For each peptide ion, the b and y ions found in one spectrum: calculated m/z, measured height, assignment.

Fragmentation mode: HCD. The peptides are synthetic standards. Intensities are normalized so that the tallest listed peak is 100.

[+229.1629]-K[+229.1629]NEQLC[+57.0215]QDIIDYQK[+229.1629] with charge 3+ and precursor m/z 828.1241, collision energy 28
376.2757 13 y(1)
415.7604 6 b(3)++
479.7897 13 b(4)++
504.3343 13 y(2)
536.3318 13 b(5)++
616.3471 16 b(6)++
667.3976 26 y(3)
680.3764 13 b(7)++
737.8898 100 b(8)++
782.4246 32 y(4)
794.4319 42 b(9)++
850.9739 19 b(10)++
895.5087 23 y(5)
908.4874 26 b(11)++
1008.5927 6 y(6)
1123.6196 3 y(7)

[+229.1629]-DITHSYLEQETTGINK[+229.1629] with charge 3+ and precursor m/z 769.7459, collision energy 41
345.1971 28 b(1)
348.6975 42 b(4)++
376.2757 100 y(1)
392.2136 72 b(5)++
458.2812 21 b(2)
473.7452 21 b(6)++
490.3187 40 y(2)
530.2872 8 b(7)++
559.3289 67 b(3)
560.3140 13 y(8)++
594.8085 5 b(8)++
603.4027 10 y(3)
658.8378 4 b(9)++
660.4242 24 y(4)
696.3878 17 b(4)
761.4719 17 y(5)
783.4199 14 b(5)
862.5195 13 y(6)
946.4832 8 b(6)
991.5621 7 y(7)
1059.5673 4 b(7)

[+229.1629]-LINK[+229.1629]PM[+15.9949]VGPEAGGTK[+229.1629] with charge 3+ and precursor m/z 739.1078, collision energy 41
343.2543 100 b(1)
376.2757 55 y(1)
444.7531 2 y(7)++
456.3383 50 b(2)
464.3232 69 b(4)++
477.3234 21 y(2)
512.8496 11 b(5)++
534.3448 29 y(3)
570.3813 43 b(3)
586.3673 15 b(6)++
591.3663 68 y(4)
635.9015 4 b(7)++
662.4034 67 y(5)
664.4122 5 b(8)++
777.4599 3 b(10)++
791.4460 25 y(6)
888.4988 52 y(7)
927.6392 17 b(4)
945.5203 73 y(8)
1024.6919 7 b(5)
1044.5887 19 y(9)
1288.6769 3 y(11)
1840.0403 3 b(14)

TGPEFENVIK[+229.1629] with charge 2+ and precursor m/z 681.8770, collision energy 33
256.1292 10 b(3)
376.2757 74 y(1)
385.1718 14 b(4)
489.3598 100 y(2)
532.2402 9 b(5)
588.4282 26 y(3)
602.8424 15 y(8)++
661.2828 4 b(6)
702.4711 44 y(4)
831.5137 35 y(5)
874.3941 5 b(8)
978.5822 26 y(6)
1107.6248 2 y(7)

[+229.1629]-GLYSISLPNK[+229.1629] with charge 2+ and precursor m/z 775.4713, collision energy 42
287.1917 55 b(1)
376.2757 38 y(1)
400.2757 54 b(2)
490.3187 11 y(2)
563.3391 42 b(3)
587.3714 100 y(3)
650.3711 59 b(4)
700.4555 11 y(4)
763.4551 23 b(5)
787.4875 11 y(5)
850.4872 37 b(6)
900.5716 3 y(6)
963.5712 5 b(7)
987.6036 3 y(7)
1150.6670 2 y(8)

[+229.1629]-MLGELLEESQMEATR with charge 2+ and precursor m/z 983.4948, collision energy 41
175.1190 74 y(1)
276.1666 11 y(2)
347.2037 35 y(3)
361.2107 100 b(1)
474.2948 31 b(2)
476.2463 8 y(4)
531.3162 28 b(3)
607.2868 9 y(5)
660.3588 84 b(4)
735.3454 11 y(6)
773.4429 84 b(5)
822.3774 38 y(7)
886.5269 40 b(6)
951.4200 22 y(8)
1015.5695 25 b(7)
1080.4626 9 y(9)
1144.6122 15 b(8)
1193.5466 17 y(10)
1231.6442 8 b(9)
1306.6307 14 y(11)
1492.6948 10 y(13)

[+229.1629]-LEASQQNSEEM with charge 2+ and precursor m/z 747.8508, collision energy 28
150.0583 31 y(1)
279.1009 25 y(2)
343.2543 12 b(1)
472.2969 22 b(2)
543.3340 42 b(3)
630.3660 51 b(4)
758.4246 100 b(5)
886.4832 90 b(6)
1000.5261 77 b(7)
1087.5581 34 b(8)
1216.6007 83 b(9)
1345.6433 16 b(10)

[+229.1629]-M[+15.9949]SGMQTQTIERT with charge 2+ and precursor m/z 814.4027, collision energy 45
120.0655 4 y(1)
276.1666 100 y(2)
377.2056 11 b(1)
405.2092 16 y(3)
464.2376 7 b(2)
518.2933 35 y(4)
521.2591 22 b(3)
619.3409 17 y(5)
652.2996 20 b(4)
747.3995 46 y(6)
780.3582 12 b(5)
848.4472 12 y(7)
881.4058 7 b(6)
976.5058 7 y(8)
1107.5463 5 y(9)
1164.5677 39 y(10)
1251.5997 26 y(11)